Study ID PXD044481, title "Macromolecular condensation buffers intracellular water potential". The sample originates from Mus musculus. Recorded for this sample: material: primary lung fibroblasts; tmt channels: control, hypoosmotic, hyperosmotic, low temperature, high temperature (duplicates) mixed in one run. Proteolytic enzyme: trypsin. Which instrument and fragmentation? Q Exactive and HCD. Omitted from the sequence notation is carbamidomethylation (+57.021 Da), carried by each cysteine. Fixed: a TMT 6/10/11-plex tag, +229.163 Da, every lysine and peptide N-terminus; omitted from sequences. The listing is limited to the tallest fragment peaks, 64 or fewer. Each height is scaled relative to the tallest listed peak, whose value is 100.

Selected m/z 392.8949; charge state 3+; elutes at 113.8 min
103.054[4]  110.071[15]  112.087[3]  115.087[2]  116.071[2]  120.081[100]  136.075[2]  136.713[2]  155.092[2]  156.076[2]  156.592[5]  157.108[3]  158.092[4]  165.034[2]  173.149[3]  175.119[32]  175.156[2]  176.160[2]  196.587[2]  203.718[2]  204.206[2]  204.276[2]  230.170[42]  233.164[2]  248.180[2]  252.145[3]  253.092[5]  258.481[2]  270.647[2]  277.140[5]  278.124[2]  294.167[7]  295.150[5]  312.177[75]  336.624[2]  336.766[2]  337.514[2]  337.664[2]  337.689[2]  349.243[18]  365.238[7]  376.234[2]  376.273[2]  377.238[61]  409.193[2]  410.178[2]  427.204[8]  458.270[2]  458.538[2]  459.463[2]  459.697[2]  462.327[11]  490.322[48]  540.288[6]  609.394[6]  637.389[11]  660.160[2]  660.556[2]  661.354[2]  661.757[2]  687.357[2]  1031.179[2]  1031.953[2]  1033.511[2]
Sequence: FLFLDHR - 0.99
Modified residues: only the fixed ones
Formula: C54[13C]4H86N13[15N]O12
Theoretical neutral mass: 1175.6654 Da
Explained intensity: 85%
Backbone bonds with an ion: 6 of 6
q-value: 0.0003
Annotation: 175.12 y1; 312.18 y2; 156.59 y2^2; 427.20 y3; 540.29 y4; 270.65 y4^2; 687.36 y5; 377.24 b1; 490.32 b2; 637.39 b3; 157.11 y1-18; 158.09 y1-17; 294.17 y2-18; 295.15 y2-17; 409.19 y3-18; 410.18 y3-17; 349.24 a1; 462.33 a2; 609.39 a3; 253.09 internal DH; 110.07 imm. H; 112.09 imm. R-17; 120.08 imm. F; 230.17 intact tag